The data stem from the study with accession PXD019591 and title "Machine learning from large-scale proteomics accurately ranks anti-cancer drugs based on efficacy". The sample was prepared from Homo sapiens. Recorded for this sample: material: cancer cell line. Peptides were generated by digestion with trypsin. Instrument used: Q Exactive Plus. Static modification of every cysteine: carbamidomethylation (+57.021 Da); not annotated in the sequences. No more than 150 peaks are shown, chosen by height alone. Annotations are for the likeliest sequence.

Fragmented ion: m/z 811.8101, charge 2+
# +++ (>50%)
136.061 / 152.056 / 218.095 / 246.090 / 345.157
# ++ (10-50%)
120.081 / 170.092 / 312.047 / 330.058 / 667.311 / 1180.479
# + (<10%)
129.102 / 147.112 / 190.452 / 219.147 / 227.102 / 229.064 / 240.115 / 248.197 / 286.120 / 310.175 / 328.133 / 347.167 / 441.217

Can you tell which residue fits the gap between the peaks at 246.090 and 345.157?
The spacing of 99.067 matches valine (V), whose residue mass is 99.068.

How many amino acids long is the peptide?
Length: 13 residues.

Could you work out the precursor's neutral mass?
It is 1621.606 Da, since (m/z − 1.00728) × 2 gives that value.

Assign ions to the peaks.
y1 147.11 | y2 310.18 | y3 441.22 | y5 667.31 | b2 246.09 | b3 345.16 | y1-H2O 129.10 | y10-H3PO4 1180.48 | b2-NH3 229.06 | b3-NH3 328.13 | a2 218.10 | int. PE 227.10

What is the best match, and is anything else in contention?
NMVVDDDS[+79.9663]PEMYK
How sure: secure, 99%
Next best: -

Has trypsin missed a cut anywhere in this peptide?
None.

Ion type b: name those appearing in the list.
b2 and b3.

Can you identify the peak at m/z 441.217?
m/z: 441.217 | Ion: y3 | Description: the last 3 residues (MYK), charge 1+

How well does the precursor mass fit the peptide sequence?
m/z (calc) = 811.8093; error = +0.9 ppm.